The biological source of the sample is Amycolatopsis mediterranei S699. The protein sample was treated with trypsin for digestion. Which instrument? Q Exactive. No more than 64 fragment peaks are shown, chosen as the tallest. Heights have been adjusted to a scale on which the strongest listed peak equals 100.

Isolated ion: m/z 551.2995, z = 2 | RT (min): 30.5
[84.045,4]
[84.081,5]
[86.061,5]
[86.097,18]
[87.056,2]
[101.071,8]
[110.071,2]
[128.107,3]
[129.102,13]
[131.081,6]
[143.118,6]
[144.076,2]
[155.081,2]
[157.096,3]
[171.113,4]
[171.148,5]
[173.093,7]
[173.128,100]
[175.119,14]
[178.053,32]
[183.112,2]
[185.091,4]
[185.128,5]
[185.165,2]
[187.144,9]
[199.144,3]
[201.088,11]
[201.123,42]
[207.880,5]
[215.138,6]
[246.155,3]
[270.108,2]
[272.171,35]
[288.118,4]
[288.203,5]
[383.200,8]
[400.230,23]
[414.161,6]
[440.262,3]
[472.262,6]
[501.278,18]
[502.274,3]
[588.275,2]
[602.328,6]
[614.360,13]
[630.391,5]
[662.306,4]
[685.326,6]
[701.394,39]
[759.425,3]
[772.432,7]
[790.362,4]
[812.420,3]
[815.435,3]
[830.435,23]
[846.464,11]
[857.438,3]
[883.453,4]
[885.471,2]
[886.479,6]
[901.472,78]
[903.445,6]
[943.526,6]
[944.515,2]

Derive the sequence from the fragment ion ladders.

Charge 2+ and m/z 551.2995 put the neutral mass of the precursor at 1100.584 Da.

y series, reading in from the C-terminus, initial value water plus a proton (19.018):
y1 175.119: +156.101 = R
y2 246.155: +71.036 = A
y4 400.230: +154.075 = a gap that may be G + P (this step gives no order)
y5 501.278: +101.048 = T
y6 614.360: +113.082 = L/I
y7 701.394: +87.034 = S
y8 830.435: +129.041 = E
y9 901.472: +71.037 = A
Last y -> MH+ (whole peptide): 200.12 = a gap that may be L/I + S, or T + V (this step gives no order)

Reading, N- to C-terminus: <200.12>AESLT<154.075>AR (unresolved stretches are given as masses). L = Leu or Ile.

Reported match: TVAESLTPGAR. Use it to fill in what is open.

200.12: TV, 200.116 by calculation
154.075: PG, 154.074 by calculation
The peptide's calculated mass is 1100.583 Da.

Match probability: 0.99
Annotated peaks:
  84.045 imm E-H2O
  86.097 imm L/I
  143.118 int(VA-CO)
  155.081 int(PG)
  171.113 int(VA)
  173.093 int(AE-CO)
  173.128 a2
  175.119 y1
  183.112 b2-H2O
  187.144 int(LT-CO)
  201.088 int(AE)
  201.123 b2
  215.138 int(LT)
  246.155 y2
  270.108 int(AES-H2O)
  288.118 int(AES)
  383.200 y4-NH3
  400.230 y4
  501.278 y5
  614.360 y6
  701.394 y7
  812.420 y8-H2O
  830.435 y8
  883.453 y9-H2O
  901.472 y9